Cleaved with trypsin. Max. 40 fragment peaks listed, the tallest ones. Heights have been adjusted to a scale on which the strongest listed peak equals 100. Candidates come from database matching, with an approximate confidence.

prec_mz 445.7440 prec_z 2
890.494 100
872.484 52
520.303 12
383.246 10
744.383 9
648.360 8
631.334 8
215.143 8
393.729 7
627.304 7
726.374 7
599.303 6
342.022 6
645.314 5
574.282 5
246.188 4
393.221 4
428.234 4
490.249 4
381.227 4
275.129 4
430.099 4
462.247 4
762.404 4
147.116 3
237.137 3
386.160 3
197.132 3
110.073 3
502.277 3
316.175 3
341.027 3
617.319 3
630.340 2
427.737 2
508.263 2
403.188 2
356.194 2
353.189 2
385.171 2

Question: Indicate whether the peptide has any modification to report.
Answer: Nope.

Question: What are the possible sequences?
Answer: ELQHHVK
Certainty: secure, 99%

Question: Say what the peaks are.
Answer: Imm-H (110.073) | y_1 (147.116) | a_2 (215.143) | y_6 2+ (381.227) | y_3 (383.246) | QHH internal (403.188) | b_4-H2O (490.249) | y_4 (520.303) | a_5 (617.319) | b_5-H2O (627.304) | y_5-NH3 (631.334) | b_5 (645.314) | y_5 (648.360) | b_6-H2O (726.374) | b_6 (744.383) | parent (890.494)

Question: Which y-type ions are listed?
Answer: y1, y3, y4, y5 and y6.

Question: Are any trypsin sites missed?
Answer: It has none.

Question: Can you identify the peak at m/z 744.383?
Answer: For m/z 744.383, the assignment is b_6: the first 6 residues (ELQHHV), charge 1+.